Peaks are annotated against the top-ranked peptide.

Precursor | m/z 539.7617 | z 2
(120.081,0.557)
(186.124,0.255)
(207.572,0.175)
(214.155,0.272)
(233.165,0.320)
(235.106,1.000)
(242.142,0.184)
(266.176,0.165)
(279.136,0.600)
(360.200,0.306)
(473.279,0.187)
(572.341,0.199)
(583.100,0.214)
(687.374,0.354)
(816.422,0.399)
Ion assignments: {"360.200": "y3 +GQR", "473.279": "y4 +I", "572.341": "y5 +V", "687.374": "y6 +D", "816.422": "y7 +E", "235.106": "a2", "120.081": "imm(F)"}
Assignment: DFEDVIGQR 0.99
Formula: C46H71N13O17
Mass error: -0.2 ppm
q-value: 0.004
From protein: Meprin A subunit beta (MEP1B, Q16820)
Precursor neutral mass: 1077.509 Da
Peptide ends: one end was not made by the enzyme
Order taken from the database: D1-F2, G7-R9

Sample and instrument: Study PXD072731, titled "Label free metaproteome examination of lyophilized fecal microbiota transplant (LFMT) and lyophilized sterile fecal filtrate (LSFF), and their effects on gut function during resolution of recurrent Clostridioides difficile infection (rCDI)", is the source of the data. Species sampled: Homo sapiens. Metaproteomics of stool from recurrent Clostridioides difficile infection patients treated with lyophilized fecal microbiota transplant (LFMT) or lyophilized sterile fecal filtrate (LSFF), at baseline and 24 weeks after treatment. The investigational products themselves were also compared, split into soluble and insoluble fractions. The runs here appear to be the investigational product fractions. Digestion of the proteins employed trypsin. Which instrument and fragmentation? Orbitrap Exploris 480 and HCD.